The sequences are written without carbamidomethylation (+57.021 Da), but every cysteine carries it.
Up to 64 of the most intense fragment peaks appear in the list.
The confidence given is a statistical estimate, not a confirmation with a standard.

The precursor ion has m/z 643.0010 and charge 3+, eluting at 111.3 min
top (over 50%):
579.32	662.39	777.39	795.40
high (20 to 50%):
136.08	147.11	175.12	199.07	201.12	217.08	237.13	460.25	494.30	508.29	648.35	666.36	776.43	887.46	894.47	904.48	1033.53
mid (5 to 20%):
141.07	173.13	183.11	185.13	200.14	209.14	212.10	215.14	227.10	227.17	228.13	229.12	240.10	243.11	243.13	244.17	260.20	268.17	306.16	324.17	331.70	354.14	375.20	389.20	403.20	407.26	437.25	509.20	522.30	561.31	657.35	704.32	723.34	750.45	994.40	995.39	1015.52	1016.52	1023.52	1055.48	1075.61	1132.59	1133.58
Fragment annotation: {"147.11": "y1", "173.13": "internal SI-CO", "183.11": "internal SI-H2O", "185.13": "internal IA", "199.07": "internal SE-H2O", "201.12": "internal SI", "209.14": "a2", "212.10": "internal NP", "217.08": "internal SE", "229.12": "internal EV", "237.13": "b2", "243.11": "internal QN", "260.20": "y2", "306.16": "b3-H2O", "324.17": "b3", "331.70": "y6(2+)", "389.20": "b8-H2O(2+)", "403.20": "internal PASF", "407.26": "y3", "437.25": "b4", "494.30": "y4", "508.29": "b5", "561.31": "b6-H2O", "579.32": "b6", "648.35": "b7-H2O", "662.39": "y6", "666.36": "b7", "776.43": "y7", "777.39": "b8-H2O", "795.40": "b8", "887.46": "y8-NH3", "894.47": "b9", "904.48": "y8", "1015.52": "y9-H2O", "1023.52": "b10", "1033.53": "y9", "1132.59": "y10"}
Shortlist: {"HVSIAASEVEQNPASFLK": 0.99}
Monoisotopic mass: 1925.9847 Da
Error: -1.8 ppm
Bonds covered: 15 of 17
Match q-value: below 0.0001
Species: Mus musculus
Neutral mass: 1925.981 Da
Stretches of unproven order: H1-V2, P13-A14

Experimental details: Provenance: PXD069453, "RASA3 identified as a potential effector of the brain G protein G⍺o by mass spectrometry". This sample is of Mus musculus origin. Sample details: material: whole brain lysate immunoprecipitate; treatment: anti-Gαo IP, GDP; dose: 100 µM nucleotide; extract: gel plug in-gel tryptic digest. Digestion of the proteins employed trypsin. The peptides were measured on Q Exactive Plus.